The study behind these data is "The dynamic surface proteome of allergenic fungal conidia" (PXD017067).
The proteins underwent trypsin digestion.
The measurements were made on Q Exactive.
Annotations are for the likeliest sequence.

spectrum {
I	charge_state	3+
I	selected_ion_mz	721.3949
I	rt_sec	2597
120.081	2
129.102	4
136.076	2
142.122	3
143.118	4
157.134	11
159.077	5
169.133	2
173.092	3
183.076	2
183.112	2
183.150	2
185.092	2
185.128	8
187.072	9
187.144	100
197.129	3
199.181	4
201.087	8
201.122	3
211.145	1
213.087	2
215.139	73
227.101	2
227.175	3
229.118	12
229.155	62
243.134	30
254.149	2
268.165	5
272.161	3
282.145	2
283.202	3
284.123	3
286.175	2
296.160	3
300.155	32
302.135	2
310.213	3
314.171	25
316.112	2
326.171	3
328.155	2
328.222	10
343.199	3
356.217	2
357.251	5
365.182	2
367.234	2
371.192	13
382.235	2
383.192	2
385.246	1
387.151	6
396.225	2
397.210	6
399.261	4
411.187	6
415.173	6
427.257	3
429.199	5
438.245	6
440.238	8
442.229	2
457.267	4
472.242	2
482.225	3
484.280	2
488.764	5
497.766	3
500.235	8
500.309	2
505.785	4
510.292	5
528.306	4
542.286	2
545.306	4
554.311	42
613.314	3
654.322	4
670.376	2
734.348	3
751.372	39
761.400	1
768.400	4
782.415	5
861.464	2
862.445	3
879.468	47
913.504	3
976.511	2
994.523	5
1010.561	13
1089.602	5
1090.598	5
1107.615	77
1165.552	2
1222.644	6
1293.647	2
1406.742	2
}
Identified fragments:
| m/z | ion |
|---|---|
| 229.155 | y2+ |
| 357.251 | y3+ |
| 670.376 | y6+ |
| 913.504 | y8+ |
| 1010.561 | y9+ |
| 505.785 | y9++ |
| 1107.615 | y10+ |
| 554.311 | y10++ |
| 1222.644 | y11+ |
| 761.400 | y14++ |
| 215.139 | b2+ |
| 328.222 | b3+ |
| 457.267 | b4+ |
| 528.306 | b5+ |
| 211.145 | y2-H2O+ |
| 1089.602 | y10-H2O+ |
| 1090.598 | y10-NH3+ |
| 545.306 | y10-H2O++ |
| 197.129 | b2-H2O+ |
| 310.213 | b3-H2O+ |
| 510.292 | b5-H2O+ |
| 187.144 | a2+ |
| 500.309 | a5+ |
| 157.134 | internal AI-CO |
| 159.077 | internal DA-CO |
| 173.092 | internal EA-CO |
| 183.076 | internal EA-H2O |
| 185.092 | internal PS |
| 185.128 | internal AI |
| 187.072 | internal DA |
| 199.181 | internal LL-CO |
| 201.087 | internal EA |
| 201.122 | internal ID-CO |
| 213.087 | internal DP |
| 227.175 | internal LL |
| 229.118 | internal ID |
| 243.134 | internal LE |
| 282.145 | internal PPS |
| 296.160 | internal LEA-H2O |
| 300.155 | internal AID |
| 314.171 | internal LEA |
| 326.171 | internal IDP |
| 356.217 | internal LLE |
| 371.192 | internal AIDA |
| 397.210 | internal AIDP |
| 427.257 | internal LLEA |
| 429.199 | internal EAID |
| 438.245 | internal PPSR |
| 442.229 | internal PTDK |
| 654.322 | internal PSRPTD |
Best hit: TLLEAIDAIDPPSRPTDKPL (0.99)
PTMs: none
Calculated mass: 2161.1630 Da
Precursor mass error: -0.1 ppm
Cleavages seen: 12 of 19
Termini: one end was not made by the enzyme
Stretches of unproven order: T1-L2, D7-I9, S13-R14, P15-D17, P19-L20